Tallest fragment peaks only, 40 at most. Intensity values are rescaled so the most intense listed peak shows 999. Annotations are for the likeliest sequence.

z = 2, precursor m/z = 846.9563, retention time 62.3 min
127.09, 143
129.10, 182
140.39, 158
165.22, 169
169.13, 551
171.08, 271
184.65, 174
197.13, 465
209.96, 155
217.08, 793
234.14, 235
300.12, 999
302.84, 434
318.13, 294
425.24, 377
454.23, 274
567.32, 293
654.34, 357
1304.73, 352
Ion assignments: 234.14 is y2 | 454.23 is y4 | 567.32 is y5 | 654.34 is y6 | 1304.73 is y12 | 217.08 is b2 | 318.13 is b3 | 129.10 is y1-H2O | 300.12 is b3-H2O | 169.13 is internal PV-CO | 197.13 is internal PV | 425.24 is internal PVID
Top hit: TDTAPVIDLLSLGYSK (0.90)
Modifications: none
Calculated mass: 1691.8982 Da
Intensity explained: 77%
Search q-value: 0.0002

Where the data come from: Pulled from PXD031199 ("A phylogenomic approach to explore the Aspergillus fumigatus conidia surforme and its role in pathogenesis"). Recorded for this sample: material: conidial surface peptides (trypsin shaving); medium: potato dextrose agar. The proteins underwent trypsin digestion. Spectra were acquired on Q Exactive HF.